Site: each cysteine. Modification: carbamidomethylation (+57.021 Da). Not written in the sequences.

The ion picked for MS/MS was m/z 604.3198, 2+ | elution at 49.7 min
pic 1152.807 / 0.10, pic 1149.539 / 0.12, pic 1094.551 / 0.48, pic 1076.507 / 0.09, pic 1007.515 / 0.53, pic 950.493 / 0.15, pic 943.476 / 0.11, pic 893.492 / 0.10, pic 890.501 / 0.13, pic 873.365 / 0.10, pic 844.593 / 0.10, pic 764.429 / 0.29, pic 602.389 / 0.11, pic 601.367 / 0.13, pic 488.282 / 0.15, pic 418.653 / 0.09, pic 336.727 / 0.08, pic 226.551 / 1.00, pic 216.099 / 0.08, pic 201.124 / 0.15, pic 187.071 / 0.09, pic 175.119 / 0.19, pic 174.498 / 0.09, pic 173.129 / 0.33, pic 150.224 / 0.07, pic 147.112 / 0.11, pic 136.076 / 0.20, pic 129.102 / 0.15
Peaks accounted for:
- Imm-Y, 136.076
- a_2, 173.129
- y_1, 175.119
- internal GE, 187.071
- b_2, 201.124
- y_4, 488.282
- y_5, 601.367
- y_6, 764.429
- y_8, 950.493
- y_9, 1007.515
- y_10, 1094.551
Putative IDs:
#1 LSGGEYIALER (0.99)
Modifications: none | Elemental formula: C53H86N14O18 | Theoretical neutral mass: 1206.6245 Da | Precursor mass error: +0.5 ppm | Precursor neutral mass: 1206.625 Da

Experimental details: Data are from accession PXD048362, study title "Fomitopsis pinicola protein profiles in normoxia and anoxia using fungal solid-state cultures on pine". This one is from Fomitopsis pinicola. The digesting enzyme was trypsin. These spectra were measured on Orbitrap Exploris 480.